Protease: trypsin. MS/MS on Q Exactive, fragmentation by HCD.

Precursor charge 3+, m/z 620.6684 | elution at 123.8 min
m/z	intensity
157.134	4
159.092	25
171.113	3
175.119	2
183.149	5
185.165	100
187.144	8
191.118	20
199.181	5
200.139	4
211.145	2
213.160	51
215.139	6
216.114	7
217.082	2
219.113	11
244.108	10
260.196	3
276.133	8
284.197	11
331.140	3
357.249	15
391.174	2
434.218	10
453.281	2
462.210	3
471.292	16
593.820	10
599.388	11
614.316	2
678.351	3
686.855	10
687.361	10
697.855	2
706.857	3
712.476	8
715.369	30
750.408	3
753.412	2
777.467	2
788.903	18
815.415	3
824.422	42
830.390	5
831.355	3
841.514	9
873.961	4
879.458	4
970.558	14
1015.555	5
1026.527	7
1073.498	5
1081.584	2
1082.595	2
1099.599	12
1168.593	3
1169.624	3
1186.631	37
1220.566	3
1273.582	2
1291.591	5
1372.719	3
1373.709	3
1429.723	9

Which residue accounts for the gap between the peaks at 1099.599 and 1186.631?
For a gap of 87.032, the match is serine (S), with residue mass 87.032.

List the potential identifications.
LVAFGWSEEEIKNPIK (99%)

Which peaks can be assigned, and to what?
159.09	immonium W
171.11	int. VA
183.15	int. PI-CO
185.17	a2
191.12	int. AF-CO
211.15	int. PI
213.16	b2
216.11	int. GW-CO
217.08	int. SE
219.11	int. AF
244.11	int. GW
260.20	y2
276.13	int. AFG
284.20	b3
331.14	int. GWS
357.25	y3
391.17	int. FGW
453.28	y4-H2O
462.21	int. AFGW
471.29	y4
593.82	y10^2+
599.39	y5
678.35	y11-NH3^2+
686.86	y11^2+
687.36	y11^2+ isotope
706.86	y12-NH3^2+
712.48	y6
715.37	y12^2+
788.90	y13^2+
815.42	y14-H2O^2+
824.42	y14^2+
841.51	y7
873.96	y15^2+
970.56	y8
1081.58	y9-H2O
1082.60	y9-H2O isotope
1099.60	y9
1186.63	y10
1372.72	y11
1429.72	y12

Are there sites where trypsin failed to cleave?
Cleavage did not occur after K12; the total is 1.

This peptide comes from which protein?
Glutamate synthase [NADPH] large chain (gltB, O67512), residues 445 to 460.

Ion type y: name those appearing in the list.
y2, y3, y4, y5, y6, y7, y8, y9, y10, y11, y12, y13, y14 and y15.

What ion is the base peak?
Peak m/z 185.165 -> a2: the first 2 residues (LV), charge 1+, minus CO.